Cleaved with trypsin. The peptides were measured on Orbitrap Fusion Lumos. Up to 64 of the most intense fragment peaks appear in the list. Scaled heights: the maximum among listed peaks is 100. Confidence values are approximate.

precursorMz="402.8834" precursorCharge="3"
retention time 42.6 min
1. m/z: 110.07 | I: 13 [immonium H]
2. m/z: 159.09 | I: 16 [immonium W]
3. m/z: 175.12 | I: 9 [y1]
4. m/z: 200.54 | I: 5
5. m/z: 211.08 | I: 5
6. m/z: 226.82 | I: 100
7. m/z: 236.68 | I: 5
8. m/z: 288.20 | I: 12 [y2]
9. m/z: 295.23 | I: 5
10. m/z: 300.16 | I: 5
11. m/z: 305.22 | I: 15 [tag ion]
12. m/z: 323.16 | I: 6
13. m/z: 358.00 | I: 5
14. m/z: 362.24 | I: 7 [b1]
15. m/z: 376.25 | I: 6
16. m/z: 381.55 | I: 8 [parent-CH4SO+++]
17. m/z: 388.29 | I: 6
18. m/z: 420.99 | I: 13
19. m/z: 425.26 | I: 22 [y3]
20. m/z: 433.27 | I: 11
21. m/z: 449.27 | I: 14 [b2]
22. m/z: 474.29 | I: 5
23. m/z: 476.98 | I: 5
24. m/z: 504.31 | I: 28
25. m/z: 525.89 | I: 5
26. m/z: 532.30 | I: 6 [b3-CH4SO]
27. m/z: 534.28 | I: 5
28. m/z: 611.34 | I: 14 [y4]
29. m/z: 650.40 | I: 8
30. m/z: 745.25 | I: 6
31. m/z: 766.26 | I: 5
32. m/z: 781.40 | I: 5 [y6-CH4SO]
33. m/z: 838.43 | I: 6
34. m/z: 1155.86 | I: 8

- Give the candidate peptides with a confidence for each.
  (tmtpro)-GSM(ox)WHIR [99%]

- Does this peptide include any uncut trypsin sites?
  There are none.

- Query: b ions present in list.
  b1 and b2.